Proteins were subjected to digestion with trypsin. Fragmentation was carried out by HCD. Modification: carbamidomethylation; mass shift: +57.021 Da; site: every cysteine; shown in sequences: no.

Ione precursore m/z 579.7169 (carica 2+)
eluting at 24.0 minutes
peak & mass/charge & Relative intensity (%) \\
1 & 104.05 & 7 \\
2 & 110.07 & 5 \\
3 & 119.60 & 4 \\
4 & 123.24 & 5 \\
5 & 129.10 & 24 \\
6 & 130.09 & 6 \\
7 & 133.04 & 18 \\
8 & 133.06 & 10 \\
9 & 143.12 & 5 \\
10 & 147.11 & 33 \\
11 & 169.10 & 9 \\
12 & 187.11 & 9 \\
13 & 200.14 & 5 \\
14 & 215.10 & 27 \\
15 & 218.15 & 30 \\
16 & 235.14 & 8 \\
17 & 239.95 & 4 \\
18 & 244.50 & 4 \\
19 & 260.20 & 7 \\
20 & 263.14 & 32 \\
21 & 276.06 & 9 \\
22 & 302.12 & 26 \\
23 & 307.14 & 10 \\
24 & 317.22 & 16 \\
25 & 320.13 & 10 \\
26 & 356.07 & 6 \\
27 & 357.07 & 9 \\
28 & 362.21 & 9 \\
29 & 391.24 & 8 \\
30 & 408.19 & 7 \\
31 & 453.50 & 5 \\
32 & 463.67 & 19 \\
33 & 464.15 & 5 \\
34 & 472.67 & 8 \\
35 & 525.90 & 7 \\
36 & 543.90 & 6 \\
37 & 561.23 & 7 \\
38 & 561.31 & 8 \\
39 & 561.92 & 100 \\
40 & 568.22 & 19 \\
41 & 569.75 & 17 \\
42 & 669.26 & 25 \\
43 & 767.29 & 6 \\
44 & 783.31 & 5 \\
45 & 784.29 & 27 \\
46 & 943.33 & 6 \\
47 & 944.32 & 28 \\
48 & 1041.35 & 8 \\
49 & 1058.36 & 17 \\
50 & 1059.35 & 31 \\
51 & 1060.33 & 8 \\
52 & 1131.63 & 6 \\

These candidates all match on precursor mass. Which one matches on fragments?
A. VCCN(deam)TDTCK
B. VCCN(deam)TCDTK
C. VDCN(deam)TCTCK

The answer is C. b and y ions with a match: 4 for A, 2 for B and 10 for C.

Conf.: good
Fragment annotation: 147.11 [y1] | 307.14 [y2] | 408.19 [y3] | 568.22 [y4] | 669.26 [y5] | 784.29 [y6] | 944.32 [y7] | 472.67 [y7^2+] | 1059.35 [y8] | 215.10 [b2] | 129.10 [y1-H2O] | 130.09 [y1-NH3] | 464.15 [y7-NH3^2+] | 1041.35 [y8-H2O] | 187.11 [a2] | 133.04 [imm(C(cam))]